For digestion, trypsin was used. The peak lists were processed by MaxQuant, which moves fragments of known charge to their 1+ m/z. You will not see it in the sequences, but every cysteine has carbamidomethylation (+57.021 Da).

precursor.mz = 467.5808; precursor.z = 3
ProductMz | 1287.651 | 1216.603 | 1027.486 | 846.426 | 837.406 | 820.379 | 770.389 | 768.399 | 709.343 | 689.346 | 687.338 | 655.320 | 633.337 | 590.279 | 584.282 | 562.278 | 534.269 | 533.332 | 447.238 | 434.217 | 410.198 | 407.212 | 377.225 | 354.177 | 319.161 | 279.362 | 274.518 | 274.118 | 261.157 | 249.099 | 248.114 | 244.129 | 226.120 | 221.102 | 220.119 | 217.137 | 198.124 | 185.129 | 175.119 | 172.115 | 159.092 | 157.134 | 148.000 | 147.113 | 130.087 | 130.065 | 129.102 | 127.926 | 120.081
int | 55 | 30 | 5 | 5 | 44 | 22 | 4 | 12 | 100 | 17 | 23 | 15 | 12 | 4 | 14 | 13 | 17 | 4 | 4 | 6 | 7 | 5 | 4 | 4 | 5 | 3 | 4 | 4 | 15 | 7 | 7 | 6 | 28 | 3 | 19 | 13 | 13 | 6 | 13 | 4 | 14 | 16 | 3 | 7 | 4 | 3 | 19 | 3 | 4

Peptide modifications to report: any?
No, there is none to report.

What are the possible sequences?
LATRNPDVSWNK
How sure: very strong

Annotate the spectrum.
129.102 -> y(1)-H2O | 130.087 -> y(1)-NH3 | 147.113 -> y(1) | 157.134 -> a(2) | 159.092 -> immonium W | 185.129 -> b(2) | 244.129 -> y(2)-NH3 | 261.157 -> y(2) | 447.238 -> y(3) | 534.269 -> y(4) | 562.278 -> b(10)-NH3(2+) | 633.337 -> y(5) | 768.399 -> b(7) | 1216.603 -> y(10) | 1287.651 -> y(11)

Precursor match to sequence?
Against the calculated m/z of 467.5809, the error is -0.2 ppm.